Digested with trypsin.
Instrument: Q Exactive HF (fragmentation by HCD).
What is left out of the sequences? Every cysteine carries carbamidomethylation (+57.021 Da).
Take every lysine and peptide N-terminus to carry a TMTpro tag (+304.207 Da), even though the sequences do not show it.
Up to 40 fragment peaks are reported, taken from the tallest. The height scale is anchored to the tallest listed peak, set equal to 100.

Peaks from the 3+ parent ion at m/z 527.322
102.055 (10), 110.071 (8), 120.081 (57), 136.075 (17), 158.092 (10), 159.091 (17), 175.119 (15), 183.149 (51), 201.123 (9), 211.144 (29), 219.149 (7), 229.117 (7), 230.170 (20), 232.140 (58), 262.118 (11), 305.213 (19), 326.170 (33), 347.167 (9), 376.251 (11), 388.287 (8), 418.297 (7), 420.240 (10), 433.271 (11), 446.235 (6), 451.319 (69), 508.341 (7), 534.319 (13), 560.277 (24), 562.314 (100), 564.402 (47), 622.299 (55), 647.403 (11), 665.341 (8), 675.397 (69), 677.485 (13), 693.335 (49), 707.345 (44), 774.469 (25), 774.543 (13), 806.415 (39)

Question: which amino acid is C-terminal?
Lysine, symbol K.

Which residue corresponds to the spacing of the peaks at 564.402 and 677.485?
The spacing comes out at 113.083. That corresponds to leucine or isoleucine (L/I), residue mass 113.084.

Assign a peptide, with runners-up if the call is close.
DSDAIPLLK
Estimated probability: 99%

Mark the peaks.
451.319 is y1, 622.299 is b3, 693.335 is b4, 564.402 is y2, 806.415 is b5, 305.213 is cleaved tag, 774.543 is y4, 677.485 is y3, 420.240 is b1, 665.341 is a4
Probably co-isolated: AGEIVVFNVDGR (3+, m/z 527.30): 175.119 is y1, 232.140 is y2, 347.167 is y3, 433.271 is b2, 446.235 is y4, 560.277 is y5, 562.314 is b3, 675.397 is b4, 707.345 is y6, 774.469 is b5